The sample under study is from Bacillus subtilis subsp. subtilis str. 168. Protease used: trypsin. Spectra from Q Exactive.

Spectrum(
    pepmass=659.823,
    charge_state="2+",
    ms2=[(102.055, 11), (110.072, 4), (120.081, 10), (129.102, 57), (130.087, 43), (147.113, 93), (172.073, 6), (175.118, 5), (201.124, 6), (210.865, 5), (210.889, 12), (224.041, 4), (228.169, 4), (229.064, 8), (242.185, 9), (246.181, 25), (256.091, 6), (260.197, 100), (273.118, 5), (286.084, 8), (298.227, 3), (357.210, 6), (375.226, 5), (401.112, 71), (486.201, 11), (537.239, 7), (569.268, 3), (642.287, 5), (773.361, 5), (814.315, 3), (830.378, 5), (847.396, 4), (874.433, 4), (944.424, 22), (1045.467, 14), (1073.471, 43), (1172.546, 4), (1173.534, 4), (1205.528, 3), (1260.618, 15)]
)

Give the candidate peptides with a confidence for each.
- (pyro)-QTRAEGFGNEVK (99%)

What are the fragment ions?
102.055: imm(E)
120.081: imm(F)
129.102: y(1)-H2O
130.087: y(1)-NH3
147.113: y(1)
172.073: int. GN
228.169: y(2)-H2O
246.181: y(2)
357.210: y(3)-H2O
375.226: y(3)
537.239: b(10)²⁺
569.268: b(5)
773.361: b(7)
830.378: b(8)
944.424: b(9)
1045.467: a(10)
1073.471: b(10)
1172.546: b(11)

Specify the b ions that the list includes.
b5, b7, b8, b9, b10 and b11.

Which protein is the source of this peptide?
Glutamyl-tRNA(Gln) amidotransferase subunit A (gatA, O06491), residues 345 to 356.